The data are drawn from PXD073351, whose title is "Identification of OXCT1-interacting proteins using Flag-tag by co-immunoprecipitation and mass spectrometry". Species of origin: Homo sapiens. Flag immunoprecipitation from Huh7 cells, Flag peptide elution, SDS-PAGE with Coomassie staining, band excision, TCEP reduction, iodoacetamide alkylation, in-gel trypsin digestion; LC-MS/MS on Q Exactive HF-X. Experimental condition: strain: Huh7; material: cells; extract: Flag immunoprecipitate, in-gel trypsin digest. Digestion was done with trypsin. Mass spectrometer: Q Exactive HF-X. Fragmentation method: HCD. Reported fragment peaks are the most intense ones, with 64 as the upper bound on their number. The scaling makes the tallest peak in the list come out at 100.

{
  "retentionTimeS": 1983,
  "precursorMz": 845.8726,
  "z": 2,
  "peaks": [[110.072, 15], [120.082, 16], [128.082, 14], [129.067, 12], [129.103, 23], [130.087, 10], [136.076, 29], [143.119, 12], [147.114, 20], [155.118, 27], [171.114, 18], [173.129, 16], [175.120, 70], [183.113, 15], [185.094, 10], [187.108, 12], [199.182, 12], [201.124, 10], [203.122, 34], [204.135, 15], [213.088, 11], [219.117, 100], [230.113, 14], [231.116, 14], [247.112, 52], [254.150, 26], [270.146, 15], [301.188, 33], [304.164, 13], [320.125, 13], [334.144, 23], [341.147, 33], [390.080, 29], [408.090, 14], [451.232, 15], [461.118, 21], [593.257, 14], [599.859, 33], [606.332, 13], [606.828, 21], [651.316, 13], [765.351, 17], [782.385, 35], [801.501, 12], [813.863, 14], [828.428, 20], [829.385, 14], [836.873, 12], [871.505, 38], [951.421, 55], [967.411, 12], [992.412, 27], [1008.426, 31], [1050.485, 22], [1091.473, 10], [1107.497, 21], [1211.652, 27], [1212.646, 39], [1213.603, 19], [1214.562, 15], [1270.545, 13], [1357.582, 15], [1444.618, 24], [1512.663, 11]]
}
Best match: M(+15.99)VSSYVGE(+57.02)NAEFER
Certainty: unlikely, 35%
Measured neutral mass: 1689.731 Da
Ion assignments: 175.120 y1+ +R, 304.164 y2+ +E, 451.232 y3+ +F, 651.316 y5+ +AE, 765.351 y6+ +N, 951.421 y7+ +E(+57.02), 1008.426 y8+ +G, 1107.497 y9+ +V, 1270.545 y10+ +Y, 1357.582 y11+ +S, 1444.618 y12+ +S, 247.112 b2+ +M(+15.99)V, 334.144 b3+ +S, 183.113 b2-CH4SO+, 270.146 b3-CH4SO+, 219.117 a2+, 836.873 precursor-H2O++, 120.082 F immonium, 136.076 Y immonium